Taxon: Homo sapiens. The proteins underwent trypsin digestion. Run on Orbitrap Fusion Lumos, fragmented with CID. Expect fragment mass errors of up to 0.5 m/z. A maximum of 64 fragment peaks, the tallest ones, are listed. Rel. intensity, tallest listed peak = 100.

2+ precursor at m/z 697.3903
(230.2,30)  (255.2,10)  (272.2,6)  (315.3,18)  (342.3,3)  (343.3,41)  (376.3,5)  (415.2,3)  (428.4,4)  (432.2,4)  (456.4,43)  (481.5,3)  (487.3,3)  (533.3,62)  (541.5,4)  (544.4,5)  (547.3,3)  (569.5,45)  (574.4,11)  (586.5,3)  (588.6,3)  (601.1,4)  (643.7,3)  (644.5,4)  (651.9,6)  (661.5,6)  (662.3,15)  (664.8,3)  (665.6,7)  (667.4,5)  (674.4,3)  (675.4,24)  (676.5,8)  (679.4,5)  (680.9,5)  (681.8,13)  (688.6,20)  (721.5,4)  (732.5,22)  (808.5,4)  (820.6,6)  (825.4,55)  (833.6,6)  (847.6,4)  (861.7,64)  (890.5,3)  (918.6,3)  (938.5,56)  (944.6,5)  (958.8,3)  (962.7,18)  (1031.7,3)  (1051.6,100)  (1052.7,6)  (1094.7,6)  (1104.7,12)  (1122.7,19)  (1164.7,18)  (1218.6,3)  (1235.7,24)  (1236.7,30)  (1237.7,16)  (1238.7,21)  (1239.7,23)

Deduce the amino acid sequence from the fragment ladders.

For precursor m/z 697.3903 and charge 2+: neutral mass 1392.766 Da.

y ions read from the C-terminal end; the starting point is water plus a proton (19.018):
y2 272.2: +253.2 = maybe P + R; order not shown
y3 432.2: +160.0 = C(+57.02)
y4 533.3: +101.1 = T
y5 662.3: +129.0 = E
y6 825.4: +163.1 = Y
y7 938.5: +113.1 = L/I
y8 1051.6: +113.1 = L/I
Difference between MH+ and the last y ion: 342.2 = L/I with the terminal +229.16

b series, read from the N-terminus, starting from a proton (1.007):
b1 343.3: +342.3 = L/I with the terminal +229.16
b2 456.4: +113.1 = L/I
b3 569.5: +113.1 = L/I
b4 732.5: +163.0 = Y
b5 861.7: +129.2 = E
b6 962.7: +101.0 = T
b7 1122.7: +160.0 = C(+57.02)
Last b ion to whole peptide (MH+, less water): 253.1 = maybe P + R; order not shown

Sequence with mass gaps: [TMT6plex]-LLLYETC[Carbamidomethyl]<253.2>. Each L may be isoleucine.

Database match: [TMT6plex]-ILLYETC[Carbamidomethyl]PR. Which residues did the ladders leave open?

253.2: PR, 253.154 by calculation
Calculated mass 1392.764 Da; observed 1392.766 Da.

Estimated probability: 99%
Annotation: 255.2 (y(2)-NH3) | 272.2 (y(2)) | 315.3 (a(1)) | 343.3 (b(1)) | 415.2 (y(3)-NH3) | 428.4 (a(2)) | 432.2 (y(3)) | 456.4 (b(2)) | 533.3 (y(4)) | 541.5 (a(3)) | 569.5 (b(3)) | 644.5 (y(5)-H2O) | 662.3 (y(5)) | 688.6 (precursor-H2O++) | 732.5 (b(4)) | 808.5 (y(6)-NH3) | 825.4 (y(6)) | 833.6 (a(5)) | 861.7 (b(5)) | 938.5 (y(7)) | 944.6 (b(6)-H2O) | 962.7 (b(6)) | 1051.6 (y(8)) | 1052.7 (y(8) M+1) | 1094.7 (a(7)) | 1104.7 (b(7)-H2O) | 1122.7 (b(7))